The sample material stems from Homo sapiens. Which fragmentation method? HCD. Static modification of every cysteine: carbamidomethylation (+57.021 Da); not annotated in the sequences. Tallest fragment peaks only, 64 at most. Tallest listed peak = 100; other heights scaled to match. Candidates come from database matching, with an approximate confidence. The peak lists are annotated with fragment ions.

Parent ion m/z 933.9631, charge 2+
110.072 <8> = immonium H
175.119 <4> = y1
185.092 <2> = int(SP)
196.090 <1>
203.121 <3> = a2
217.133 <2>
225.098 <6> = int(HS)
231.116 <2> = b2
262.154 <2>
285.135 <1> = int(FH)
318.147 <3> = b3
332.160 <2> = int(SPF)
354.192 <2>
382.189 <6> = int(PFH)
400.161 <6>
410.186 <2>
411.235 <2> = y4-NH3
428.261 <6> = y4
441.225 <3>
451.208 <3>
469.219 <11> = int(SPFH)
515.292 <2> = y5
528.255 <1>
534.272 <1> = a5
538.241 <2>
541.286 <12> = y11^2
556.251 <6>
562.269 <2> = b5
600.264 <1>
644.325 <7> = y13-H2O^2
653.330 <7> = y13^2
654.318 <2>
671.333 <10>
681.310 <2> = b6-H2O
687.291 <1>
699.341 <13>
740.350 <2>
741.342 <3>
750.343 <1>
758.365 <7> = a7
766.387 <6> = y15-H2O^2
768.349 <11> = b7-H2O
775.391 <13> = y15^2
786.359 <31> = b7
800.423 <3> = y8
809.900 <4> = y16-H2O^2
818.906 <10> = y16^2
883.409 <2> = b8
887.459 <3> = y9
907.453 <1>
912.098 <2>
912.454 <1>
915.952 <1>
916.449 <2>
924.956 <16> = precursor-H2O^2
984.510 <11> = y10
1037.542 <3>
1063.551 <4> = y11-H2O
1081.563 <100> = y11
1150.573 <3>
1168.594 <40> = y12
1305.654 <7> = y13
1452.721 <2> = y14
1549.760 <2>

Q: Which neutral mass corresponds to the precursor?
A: Applying (m/z − 1.00728) × 2 yields 1865.912 Da.

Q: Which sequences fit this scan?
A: MVSPFHSPPSTPSSPGVR (very high)

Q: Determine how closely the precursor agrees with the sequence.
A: The mass error is +1.2 ppm, as the calculated m/z is 933.9620.

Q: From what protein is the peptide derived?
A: CapZ-interacting protein (RCSD1, Q6JBY9), residues 114 to 131.

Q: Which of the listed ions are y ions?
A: y1, y4, y5, y8, y9, y10, y11, y12, y13, y14, y15 and y16.

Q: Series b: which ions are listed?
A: b2, b3, b5, b7 and b8.